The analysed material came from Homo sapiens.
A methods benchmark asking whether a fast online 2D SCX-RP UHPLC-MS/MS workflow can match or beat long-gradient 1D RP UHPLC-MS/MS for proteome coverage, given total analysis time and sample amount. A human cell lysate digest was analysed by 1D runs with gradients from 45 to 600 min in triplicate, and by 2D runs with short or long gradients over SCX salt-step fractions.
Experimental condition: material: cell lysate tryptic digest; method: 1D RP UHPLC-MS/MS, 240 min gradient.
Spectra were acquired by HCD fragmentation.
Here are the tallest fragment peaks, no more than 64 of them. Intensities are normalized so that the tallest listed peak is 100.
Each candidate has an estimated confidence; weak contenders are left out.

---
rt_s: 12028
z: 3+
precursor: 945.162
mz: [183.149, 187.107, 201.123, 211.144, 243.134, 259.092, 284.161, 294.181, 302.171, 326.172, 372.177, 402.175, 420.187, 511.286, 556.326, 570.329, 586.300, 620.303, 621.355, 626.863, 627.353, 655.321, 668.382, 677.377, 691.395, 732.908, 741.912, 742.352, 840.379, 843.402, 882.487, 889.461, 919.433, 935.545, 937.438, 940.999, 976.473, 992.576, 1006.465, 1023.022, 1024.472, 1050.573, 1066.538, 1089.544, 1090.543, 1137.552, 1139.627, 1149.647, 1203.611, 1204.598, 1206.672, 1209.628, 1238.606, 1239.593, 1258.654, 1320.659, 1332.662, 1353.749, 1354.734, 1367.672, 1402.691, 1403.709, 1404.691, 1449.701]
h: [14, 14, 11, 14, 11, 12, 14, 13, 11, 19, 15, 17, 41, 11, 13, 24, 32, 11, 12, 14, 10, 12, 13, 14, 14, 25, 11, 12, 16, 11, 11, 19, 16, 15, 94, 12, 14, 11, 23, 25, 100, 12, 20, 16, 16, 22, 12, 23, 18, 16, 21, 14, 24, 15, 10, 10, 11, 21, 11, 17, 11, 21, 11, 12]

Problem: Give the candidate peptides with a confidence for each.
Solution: DVPLTIKDPAVGFLETISPGYSIHTY
Reliability: 0.99

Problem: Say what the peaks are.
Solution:
* 1024.472 = y9
* 937.438 = y8
* 420.187 = y3
* 1238.606 = y11
* 1149.647 = b11
* 1006.465 = y9-H2O
* 1137.552 = y10
* 1353.749 = b13
* 1206.672 = b12
* 402.175 = y3-H2O
* 919.433 = y8-H2O
* 840.379 = y7
* 1089.544 = y20-NH3 2+
* 211.144 = PL internal
* 187.107 = a2
* 677.377 = b13 2+
* 183.149 = PL-CO internal
* 284.161 = a3
* 655.321 = PGYSIH internal
* 621.355 = b6-H2O
* 1050.573 = b10
* 201.123 = IS internal
* 302.171 = TIS internal
* 243.134 = LE internal
* 620.303 = y5
* 882.487 = b8

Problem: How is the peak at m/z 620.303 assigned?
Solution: The peak at m/z 620.303 is the ion y5, which here means the last 5 residues (SIHTY), charge 1+.

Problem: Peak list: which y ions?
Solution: y3, y5, y7, y8, y9, y10 and y11.